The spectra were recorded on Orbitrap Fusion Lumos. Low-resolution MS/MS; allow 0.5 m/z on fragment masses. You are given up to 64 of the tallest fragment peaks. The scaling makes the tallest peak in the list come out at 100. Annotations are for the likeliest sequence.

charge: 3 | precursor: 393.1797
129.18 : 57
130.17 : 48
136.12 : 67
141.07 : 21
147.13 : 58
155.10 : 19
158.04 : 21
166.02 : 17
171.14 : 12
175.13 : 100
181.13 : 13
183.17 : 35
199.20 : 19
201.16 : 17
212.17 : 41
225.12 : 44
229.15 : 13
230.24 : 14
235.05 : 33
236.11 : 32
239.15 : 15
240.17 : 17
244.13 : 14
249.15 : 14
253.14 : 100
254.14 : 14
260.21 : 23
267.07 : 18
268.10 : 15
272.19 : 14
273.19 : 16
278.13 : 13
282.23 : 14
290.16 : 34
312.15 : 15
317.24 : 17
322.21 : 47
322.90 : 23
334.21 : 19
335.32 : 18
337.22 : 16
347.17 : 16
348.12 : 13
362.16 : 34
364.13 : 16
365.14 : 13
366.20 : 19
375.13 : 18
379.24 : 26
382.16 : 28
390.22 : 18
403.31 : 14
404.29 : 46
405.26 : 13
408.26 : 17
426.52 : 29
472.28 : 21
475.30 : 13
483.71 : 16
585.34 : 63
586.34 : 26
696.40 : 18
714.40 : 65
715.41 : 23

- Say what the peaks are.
    175.13 y(1)
  290.16 y(2)
  403.31 y(3)
  475.30 y(7)++
  229.15 b(2)
  366.20 b(3)
  201.16 a(2)

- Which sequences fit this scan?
  LDHELS[+79.9663]LDR - 0.99

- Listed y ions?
  y1, y2, y3 and y7.

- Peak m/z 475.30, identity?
  m/z 475.30 is y(7)++: the last 7 residues (HELSLDR), charge 2+.